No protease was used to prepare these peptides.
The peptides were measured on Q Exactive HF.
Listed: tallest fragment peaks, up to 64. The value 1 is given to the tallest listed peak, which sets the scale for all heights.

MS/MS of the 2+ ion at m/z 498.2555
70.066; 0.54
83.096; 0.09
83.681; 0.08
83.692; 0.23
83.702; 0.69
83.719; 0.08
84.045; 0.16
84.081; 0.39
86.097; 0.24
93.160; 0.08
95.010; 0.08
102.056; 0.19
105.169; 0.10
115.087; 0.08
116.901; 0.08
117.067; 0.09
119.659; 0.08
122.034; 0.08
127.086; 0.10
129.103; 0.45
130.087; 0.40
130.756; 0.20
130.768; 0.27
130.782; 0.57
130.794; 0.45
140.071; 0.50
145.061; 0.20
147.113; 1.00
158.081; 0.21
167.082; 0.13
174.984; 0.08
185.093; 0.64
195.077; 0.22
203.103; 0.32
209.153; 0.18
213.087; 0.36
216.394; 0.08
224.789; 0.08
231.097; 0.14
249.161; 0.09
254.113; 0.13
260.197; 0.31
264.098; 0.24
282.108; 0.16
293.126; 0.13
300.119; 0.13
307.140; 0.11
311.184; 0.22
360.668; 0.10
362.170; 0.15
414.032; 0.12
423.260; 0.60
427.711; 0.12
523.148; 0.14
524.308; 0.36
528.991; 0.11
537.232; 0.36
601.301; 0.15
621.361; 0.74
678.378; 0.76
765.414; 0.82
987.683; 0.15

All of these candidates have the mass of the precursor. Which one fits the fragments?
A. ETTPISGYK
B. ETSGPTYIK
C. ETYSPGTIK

It is B, ETSGPTYIK.

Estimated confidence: high, 99%
Fragment ions: y1 at 147.113 | y7 at 765.414 | y6 at 678.378 | y5 at 621.361 | y3 at 423.260 | immonium P at 70.066 | y1-H2O at 129.103 | y1-NH3 at 130.087 | immonium K-NH3 at 84.081 | b2-H2O at 213.087 | y4 at 524.308 | a2 at 203.103 | y2 at 260.197 | immonium L/I at 86.097 | y5^2 at 311.184 | int(SG) at 145.061 | a1 at 102.056 | immonium E-H2O at 84.045 | int(PTY) at 362.170 | b2 at 231.097 | b3-H2O at 300.119 | int(SG-CO) at 117.067